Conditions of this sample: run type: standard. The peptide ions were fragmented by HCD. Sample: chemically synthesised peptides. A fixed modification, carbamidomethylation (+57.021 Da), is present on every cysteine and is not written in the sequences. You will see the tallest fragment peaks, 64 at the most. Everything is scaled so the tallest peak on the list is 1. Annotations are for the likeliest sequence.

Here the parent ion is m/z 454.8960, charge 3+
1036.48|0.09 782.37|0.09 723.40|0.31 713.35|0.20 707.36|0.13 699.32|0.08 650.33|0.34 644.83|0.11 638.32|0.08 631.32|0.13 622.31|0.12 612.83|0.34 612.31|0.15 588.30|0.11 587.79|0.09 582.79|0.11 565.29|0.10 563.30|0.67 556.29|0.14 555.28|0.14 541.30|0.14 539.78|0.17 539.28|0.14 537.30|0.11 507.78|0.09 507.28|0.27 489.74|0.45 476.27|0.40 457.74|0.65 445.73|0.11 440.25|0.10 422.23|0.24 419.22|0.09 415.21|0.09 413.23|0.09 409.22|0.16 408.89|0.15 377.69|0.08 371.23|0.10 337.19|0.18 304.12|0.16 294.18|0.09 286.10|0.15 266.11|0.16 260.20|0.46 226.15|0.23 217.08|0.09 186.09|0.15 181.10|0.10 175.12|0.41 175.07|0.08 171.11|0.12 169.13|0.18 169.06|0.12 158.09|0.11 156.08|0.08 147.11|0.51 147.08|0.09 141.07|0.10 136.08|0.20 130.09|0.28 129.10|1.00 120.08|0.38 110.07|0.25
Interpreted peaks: 147.11 y1 | 260.20 y2 | 476.27 y4 | 563.30 y5 | 650.33 y6 | 707.36 y7 | 1036.48 y10 | 582.79 y11++ | 631.32 y12++ | 541.30 b5 | 713.35 b7 | 129.10 y1-H2O | 130.09 y1-NH3 | 371.23 y3-H2O | 622.31 y12-H2O++ | 181.10 b2-H2O | 638.32 b6-H2O | 782.37 b8-H2O | 171.11 a2 | 286.10 int SSE-H2O | 304.12 int SSE | 440.25 int PKVD | 555.28 int PKVDD
Candidate sequences:
1. TPKVDDGSSSEIK | very strong
Formula: C56H95N15O24
Backbone bonds with an ion: 10 of 12
Neutral mass: 1361.666 Da
Stretches of unproven order: V4-D5, S10-E11